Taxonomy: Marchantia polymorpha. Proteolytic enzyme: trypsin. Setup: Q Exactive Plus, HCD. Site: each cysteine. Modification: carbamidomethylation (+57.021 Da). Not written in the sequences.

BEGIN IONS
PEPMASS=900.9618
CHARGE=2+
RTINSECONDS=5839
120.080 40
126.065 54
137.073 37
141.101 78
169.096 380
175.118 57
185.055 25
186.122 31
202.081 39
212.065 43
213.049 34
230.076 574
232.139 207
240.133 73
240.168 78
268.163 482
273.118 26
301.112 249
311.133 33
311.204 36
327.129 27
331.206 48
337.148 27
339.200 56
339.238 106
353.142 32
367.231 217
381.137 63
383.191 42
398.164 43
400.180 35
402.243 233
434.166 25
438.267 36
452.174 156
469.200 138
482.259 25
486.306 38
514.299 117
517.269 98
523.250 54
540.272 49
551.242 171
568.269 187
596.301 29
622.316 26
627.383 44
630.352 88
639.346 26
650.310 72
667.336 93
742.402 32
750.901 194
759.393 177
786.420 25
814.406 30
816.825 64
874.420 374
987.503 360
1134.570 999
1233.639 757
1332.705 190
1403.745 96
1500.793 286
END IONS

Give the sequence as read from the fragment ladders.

Precursor at m/z 900.9618 and 2+, hence neutral mass 1799.909 Da.

The y series goes from the C-terminus, and its starting value is water plus a proton (19.018):
y1 175.118: +156.100 = R
y2 232.139: +57.021 = G
y3 331.206: +99.067 = V
y4 402.243: +71.037 = A
y5 517.269: +115.026 = D
y6 630.352: +113.083 = L/I
y7 759.393: +129.041 = E
y8 874.420: +115.027 = D
y9 987.503: +113.083 = L/I
y10 1134.570: +147.067 = F
y11 1233.639: +99.069 = V
y12 1332.705: +99.066 = V
y13 1403.745: +71.040 = A
y14 1500.793: +97.048 = P
Intact peptide (MH+) less the final y ion: 300.12 = a gap that could be H + Y, or N + W

We read the b series from the N-terminus, starting from a proton (1.007):
b2 230.076: +229.069 = a gap that could be D + N
b3 301.112: +71.036 = A
b4 398.164: +97.052 = P
b5 469.200: +71.036 = A
b6 568.269: +99.069 = V
b7 667.336: +99.067 = V
b8 814.406: +147.070 = F

Result: (229.069 Da)APAVVFLDELDAVGR, incomplete where a mass is shown. Any L could be I.

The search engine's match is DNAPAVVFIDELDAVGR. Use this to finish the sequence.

- DN: calculated 229.070, observed 229.069
Calculated mass 1799.905 Da; observed 1799.909 Da.

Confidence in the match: 0.99
Fragment ions: 175.118 y1+; 232.139 y2+; 331.206 y3+; 402.243 y4+; 517.269 y5+; 630.352 y6+; 759.393 y7+; 874.420 y8+; 987.503 y9+; 1134.570 y10+; 1233.639 y11+; 1332.705 y12+; 1403.745 y13+; 1500.793 y14+; 750.901 y14++; 786.420 y15++; 230.076 b2+; 301.112 b3+; 398.164 b4+; 469.200 b5+; 568.269 b6+; 667.336 b7+; 814.406 b8+; 212.065 b2-H2O+; 213.049 b2-NH3+; 381.137 b4-NH3+; 452.174 b5-NH3+; 551.242 b6-NH3+; 650.310 b7-NH3+; 202.081 a2+; 273.118 a3+; 540.272 a6+; 639.346 a7+; 141.101 int(AP-CO); 169.096 int(AP); 240.133 int(APA); 268.163 int(PAV); 339.200 int(APAV); 367.231 int(PAVV); 514.299 int(PAVVF); 627.383 int(PAVVFI); 120.080 Imm-F